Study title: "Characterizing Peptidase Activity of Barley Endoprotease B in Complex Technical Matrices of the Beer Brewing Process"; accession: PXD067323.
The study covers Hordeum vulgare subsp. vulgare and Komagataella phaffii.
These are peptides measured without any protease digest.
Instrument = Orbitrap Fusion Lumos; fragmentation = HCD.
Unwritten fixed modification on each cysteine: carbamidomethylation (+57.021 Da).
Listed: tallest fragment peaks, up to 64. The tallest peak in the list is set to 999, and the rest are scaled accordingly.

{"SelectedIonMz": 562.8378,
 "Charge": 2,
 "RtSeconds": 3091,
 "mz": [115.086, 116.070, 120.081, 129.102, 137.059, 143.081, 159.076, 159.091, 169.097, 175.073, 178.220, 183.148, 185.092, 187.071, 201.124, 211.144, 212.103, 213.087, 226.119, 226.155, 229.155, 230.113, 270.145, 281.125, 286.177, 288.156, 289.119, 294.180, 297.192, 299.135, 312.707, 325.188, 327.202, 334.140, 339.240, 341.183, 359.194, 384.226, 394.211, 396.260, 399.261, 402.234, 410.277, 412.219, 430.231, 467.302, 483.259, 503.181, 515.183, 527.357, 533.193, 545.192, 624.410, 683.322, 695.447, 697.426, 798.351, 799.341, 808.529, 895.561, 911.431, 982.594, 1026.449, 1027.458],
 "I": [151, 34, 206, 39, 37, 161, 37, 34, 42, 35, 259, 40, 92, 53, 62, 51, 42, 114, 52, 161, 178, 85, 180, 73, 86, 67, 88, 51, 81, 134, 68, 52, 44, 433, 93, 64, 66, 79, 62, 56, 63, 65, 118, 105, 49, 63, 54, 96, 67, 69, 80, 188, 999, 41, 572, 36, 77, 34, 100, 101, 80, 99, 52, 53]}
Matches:
- AASSLAPKIGPL (0.99)
Elemental formula: C51H89N13O15
Mass error: +0.8 ppm
Matched intensity: 60%
Bond coverage: 9 of 11
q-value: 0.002
Protein: Predicted protein (LOC123427762, F2DEP3)
Protein's organism: Hordeum vulgare
Observed mass: 1123.661 Da
Assigned peaks:
115.086	a2
143.081	b2
159.076	internal-AS
169.097	internal-AP
175.073	internal-SS
201.124	internal-SL
211.144	y2-H2O
212.103	b3-H2O
226.155	internal-PK
229.155	y2
230.113	b3
270.145	internal-SSL-H2O
286.177	y3
288.156	internal-SSL
297.192	internal-APK
299.135	b4-H2O
312.707	y6^2
339.240	internal-PKI
359.194	internal-ASSL
396.260	y8-NH3^2
399.261	y4
402.234	a5
410.277	internal-LAPK
412.219	b5-H2O
430.231	b5
483.259	b6-H2O
527.357	y5
624.410	y6
695.447	y7
808.529	y8
895.561	y9
982.594	y10